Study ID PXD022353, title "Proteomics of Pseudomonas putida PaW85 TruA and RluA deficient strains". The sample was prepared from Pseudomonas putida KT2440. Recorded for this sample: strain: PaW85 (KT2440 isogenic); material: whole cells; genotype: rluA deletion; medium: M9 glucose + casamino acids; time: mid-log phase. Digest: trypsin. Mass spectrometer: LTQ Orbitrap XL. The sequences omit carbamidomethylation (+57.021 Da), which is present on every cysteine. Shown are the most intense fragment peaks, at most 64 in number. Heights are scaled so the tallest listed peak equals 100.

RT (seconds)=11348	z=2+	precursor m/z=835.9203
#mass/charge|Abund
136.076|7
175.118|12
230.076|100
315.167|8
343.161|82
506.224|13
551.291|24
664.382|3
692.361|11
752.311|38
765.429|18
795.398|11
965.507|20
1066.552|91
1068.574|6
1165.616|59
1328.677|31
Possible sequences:
1. DNLYVTEATIGATFR [99%]
Formula: C74H115N19O25
Mass error: -3.1 ppm
Order not fixed by the main ion series: D1-N2, E7-A8, G11-F14
Marked peaks: b2 = 230.076, y10 = 1066.552, b3 = 343.161, y11 = 1165.616, y12 = 1328.677, y5 = 551.291, y9 = 965.507, y7 = 765.429, b4 = 506.224, y1 = 175.118, a3 = 315.167, imm Y = 136.076, y6 = 664.382